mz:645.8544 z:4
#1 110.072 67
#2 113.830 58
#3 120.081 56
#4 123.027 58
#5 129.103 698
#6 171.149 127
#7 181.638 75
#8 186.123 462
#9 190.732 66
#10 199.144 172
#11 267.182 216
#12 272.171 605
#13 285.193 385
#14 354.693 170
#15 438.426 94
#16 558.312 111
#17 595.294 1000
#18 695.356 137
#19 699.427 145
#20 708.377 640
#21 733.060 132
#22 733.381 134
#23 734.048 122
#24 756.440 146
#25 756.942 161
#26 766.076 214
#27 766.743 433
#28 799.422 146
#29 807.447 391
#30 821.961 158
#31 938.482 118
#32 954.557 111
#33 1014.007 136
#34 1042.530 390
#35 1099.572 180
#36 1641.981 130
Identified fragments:
- 272.17: y2 +PR
- 595.29: y5 +GHE
- 708.38: y6 +L
- 354.69: y6(2+)
- 807.45: y7 +V
- 938.48: y8 +M
- 1042.53: y18(2+)
- 695.36: y18(3+)
- 766.08: y20(3+) +VI
- 186.12: b2 +GK
- 285.19: b3 +V
- 756.44: b14(2+)
- 821.96: b15(2+) +M
- 267.18: b3-H2O
- 171.15: int. VV-CO
- 199.14: int. VV
- 110.07: H immonium
- 120.08: F immonium
- 756.94: b14(2+) iso1
Likeliest peptide: GKVVIDAFRLINANMMVLGHEPR (99%)
Modifications: none
Chemical formula: C114H190N34O30S2
Error: +2.2 ppm
Explained intensity: 66%
Protein match: 26S proteasome non-ATPase regulatory subunit 14 (PSMD14, O00487)
Residues: 153-175
Precursor neutral mass: 2579.388 Da
Stretches of unproven order: G1-K2, V4-I5, D6-N14, G19-E21, P22-R23

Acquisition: This one is from Homo sapiens. Protein cleavage by trypsin. The fragments were produced by HCD.